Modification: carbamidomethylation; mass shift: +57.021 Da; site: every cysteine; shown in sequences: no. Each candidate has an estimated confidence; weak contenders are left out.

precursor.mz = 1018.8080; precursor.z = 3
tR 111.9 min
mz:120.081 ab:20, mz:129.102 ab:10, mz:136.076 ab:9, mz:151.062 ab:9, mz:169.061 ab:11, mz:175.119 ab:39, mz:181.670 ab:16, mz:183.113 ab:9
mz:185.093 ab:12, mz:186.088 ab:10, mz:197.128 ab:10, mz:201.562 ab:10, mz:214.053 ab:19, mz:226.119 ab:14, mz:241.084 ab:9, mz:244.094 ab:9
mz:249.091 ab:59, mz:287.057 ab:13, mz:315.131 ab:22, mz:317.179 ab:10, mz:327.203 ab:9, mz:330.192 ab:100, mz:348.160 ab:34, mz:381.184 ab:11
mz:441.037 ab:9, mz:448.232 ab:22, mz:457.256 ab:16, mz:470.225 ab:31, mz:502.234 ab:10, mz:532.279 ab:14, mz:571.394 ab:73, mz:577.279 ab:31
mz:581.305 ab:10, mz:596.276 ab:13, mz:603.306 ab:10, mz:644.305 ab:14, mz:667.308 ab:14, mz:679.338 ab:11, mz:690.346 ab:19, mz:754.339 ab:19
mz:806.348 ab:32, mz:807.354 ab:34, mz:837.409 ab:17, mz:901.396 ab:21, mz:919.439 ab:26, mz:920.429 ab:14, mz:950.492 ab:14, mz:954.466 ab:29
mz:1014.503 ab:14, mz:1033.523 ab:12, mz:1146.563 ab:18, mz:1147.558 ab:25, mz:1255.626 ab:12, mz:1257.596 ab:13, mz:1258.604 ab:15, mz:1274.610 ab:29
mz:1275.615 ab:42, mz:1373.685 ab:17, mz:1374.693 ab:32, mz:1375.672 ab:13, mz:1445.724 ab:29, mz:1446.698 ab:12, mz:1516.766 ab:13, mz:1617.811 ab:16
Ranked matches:
1. GQEIEVEDAETADPSGLDIALFSAGSAM(+15.99)SK (prob. 0.90)
Modifications: oxidation on M28; Calculated mass: 3053.4023 Da; Precursor mass error: -0.0 ppm; Cleavages seen: 8 of 29; Residues whose order the peaks leave open: G1-Q2, I4-A20, G25-A27, M28-K30
Marked peaks: 120.081: imm F | 129.102: y1-H2O | 169.061: b2-NH3 | 186.088: b2 | 315.131: b3 | 381.184: y3 | 596.276: y6 | 667.308: y7 | 690.346: y8-CH4SO | 754.339: y8 | 837.409: y9-CH4SO | 901.396: y9 | 950.492: y10-CH4SO | 1014.503: y10
Probable co-eluting peptide: TM(+15.99)VATAAVQNLLGGDEAMAR, charge 2, m/z 1018.00; its peaks: 175.119: y1 | 249.091: b2 | 348.160: b3 | 448.232: y4 | 577.279: y5 | 806.348: y8 | 919.439: y9 | 1146.563: y11 | 1373.685: y13

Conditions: Material from Mycobacterium tuberculosis H37Rv was analysed. The protease here was trypsin. Source instrument: Orbitrap Eclipse.